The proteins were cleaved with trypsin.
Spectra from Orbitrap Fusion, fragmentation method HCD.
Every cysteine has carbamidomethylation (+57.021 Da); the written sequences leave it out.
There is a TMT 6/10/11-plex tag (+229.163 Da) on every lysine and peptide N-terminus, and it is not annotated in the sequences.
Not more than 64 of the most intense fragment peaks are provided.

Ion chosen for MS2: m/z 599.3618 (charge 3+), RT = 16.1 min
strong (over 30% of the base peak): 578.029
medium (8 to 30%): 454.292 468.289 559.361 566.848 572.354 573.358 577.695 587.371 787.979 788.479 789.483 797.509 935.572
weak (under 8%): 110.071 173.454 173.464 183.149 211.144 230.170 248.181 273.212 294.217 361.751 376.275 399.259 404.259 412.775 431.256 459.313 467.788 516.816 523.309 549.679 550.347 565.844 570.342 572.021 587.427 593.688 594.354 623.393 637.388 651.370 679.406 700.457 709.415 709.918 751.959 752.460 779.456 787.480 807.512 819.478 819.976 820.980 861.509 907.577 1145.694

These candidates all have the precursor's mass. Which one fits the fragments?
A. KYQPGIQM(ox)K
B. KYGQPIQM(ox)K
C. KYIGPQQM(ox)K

Candidate B: KYGQPIQM(ox)K. b and y ions matched to peaks: 9 for A, 14 for B and 8 for C.

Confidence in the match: 0.99
Peak annotations: 230.170 -> whole tag | 294.217 -> b1++ | 376.275 -> y1 | 399.259 -> y5-CH4SO++ | 404.259 -> b3++ | 431.256 -> y5++ | 459.313 -> y2-CH4SO | 468.289 -> b4++ | 516.816 -> b5++ | 523.309 -> y2 | 573.358 -> b6++ | 578.029 -> precursor-CH4SO+++ | 587.371 -> y3-CH4SO | 587.427 -> b1 | 593.688 -> precursor-NH3+++ | 637.388 -> b7++ | 651.370 -> y3 | 700.457 -> y4-CH4SO | 797.509 -> y5-CH4SO | 807.512 -> b3 | 861.509 -> y5 | 907.577 -> a4 | 935.572 -> b4